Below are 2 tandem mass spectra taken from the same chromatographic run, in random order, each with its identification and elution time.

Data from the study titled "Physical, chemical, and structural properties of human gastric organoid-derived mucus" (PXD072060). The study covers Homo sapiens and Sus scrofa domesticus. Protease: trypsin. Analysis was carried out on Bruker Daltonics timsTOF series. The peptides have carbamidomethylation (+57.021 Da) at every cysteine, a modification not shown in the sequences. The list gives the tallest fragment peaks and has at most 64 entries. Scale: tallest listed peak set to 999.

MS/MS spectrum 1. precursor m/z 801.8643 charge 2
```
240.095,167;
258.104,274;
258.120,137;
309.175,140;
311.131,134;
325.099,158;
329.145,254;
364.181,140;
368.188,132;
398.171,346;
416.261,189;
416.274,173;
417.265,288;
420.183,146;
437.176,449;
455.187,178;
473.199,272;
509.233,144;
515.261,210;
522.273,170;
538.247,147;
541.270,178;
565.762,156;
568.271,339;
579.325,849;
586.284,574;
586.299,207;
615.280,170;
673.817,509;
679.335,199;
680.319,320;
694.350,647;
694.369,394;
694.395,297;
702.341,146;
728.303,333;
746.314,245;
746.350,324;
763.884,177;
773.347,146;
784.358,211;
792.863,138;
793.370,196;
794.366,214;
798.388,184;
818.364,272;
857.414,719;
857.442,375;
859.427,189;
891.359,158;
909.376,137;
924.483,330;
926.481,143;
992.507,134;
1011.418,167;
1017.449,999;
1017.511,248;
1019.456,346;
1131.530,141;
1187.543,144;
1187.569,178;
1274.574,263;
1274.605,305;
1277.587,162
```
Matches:
  EQASGLCYN(deam)YQIR (0.99)
Ions assigned: b2-H2O (240.095); b2 (258.104); b3-H2O (311.131); b3 (329.145); b4-H2O (398.171); y3 (416.261); b5-H2O (455.187); b5 (473.199); y7++ (509.233); y8++ (565.762); b6-H2O (568.271); y4 (579.325); b6 (586.284); y5 (694.350); b7-H2O (728.303); b7 (746.314); parent-H2O++ (792.863); parent-H2O++ 13C (793.370); y6 (857.414); b8-H2O (891.359); b8 (909.376); y7 (1017.449); y9 (1187.543); y10 (1274.574)
RT: 28.8 min

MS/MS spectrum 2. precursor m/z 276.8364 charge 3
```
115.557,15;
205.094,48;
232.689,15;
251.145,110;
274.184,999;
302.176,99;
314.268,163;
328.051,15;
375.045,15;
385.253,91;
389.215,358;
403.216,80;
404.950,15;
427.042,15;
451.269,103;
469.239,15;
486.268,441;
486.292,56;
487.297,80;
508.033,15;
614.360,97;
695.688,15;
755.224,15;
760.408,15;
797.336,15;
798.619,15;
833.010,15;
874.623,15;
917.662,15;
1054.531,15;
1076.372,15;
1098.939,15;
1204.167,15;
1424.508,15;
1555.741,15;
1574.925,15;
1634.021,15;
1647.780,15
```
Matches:
  TIKPDVR (0.95)
Ions assigned: y2 (274.184); y3 (389.215); y4-NH3 (469.239); y4 (486.268); y5 (614.360)
RT: 7.9 min